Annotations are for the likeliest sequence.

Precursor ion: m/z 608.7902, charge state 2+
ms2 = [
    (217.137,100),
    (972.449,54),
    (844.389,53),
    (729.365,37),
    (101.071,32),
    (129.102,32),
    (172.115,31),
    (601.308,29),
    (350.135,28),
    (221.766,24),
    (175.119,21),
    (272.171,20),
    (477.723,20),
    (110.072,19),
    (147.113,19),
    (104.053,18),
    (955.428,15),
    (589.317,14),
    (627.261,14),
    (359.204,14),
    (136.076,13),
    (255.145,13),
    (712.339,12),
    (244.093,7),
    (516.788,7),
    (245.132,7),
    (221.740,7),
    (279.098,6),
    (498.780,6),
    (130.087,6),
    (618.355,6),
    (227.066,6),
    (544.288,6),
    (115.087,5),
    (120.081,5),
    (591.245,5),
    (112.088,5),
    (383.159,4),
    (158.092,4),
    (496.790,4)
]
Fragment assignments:
ion	m/z
imm. Q	101.07
imm. M	104.05
imm. R-NH3	112.09
y1-NH3	158.09
y1	175.12
a2	217.14
internal QD	244.09
b2	245.13
y2-NH3	255.15
y2	272.17
y3	359.20
y9-H2O 2+	477.72
y5	544.29
y6	601.31
y7-NH3	712.34
y7	729.37
y8	844.39
y9-NH3	955.43
y9	972.45
Top candidate: MIQDQGNASPR
Certainty: 99%
Molecular formula: C48H81N17O18S | Error: -0.6 ppm | Cleavages seen: 8 of 10 | Protein's organism: Homo sapiens | Precursor neutral mass: 1215.566 Da | Stretches of unproven order: M1-I2, N7-A8

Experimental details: Sample origin: Homo sapiens. Conditions of this sample: material: liver tissue; method: LC-MS/MS, Q Exactive HF. The experiment used HCD for fragmentation.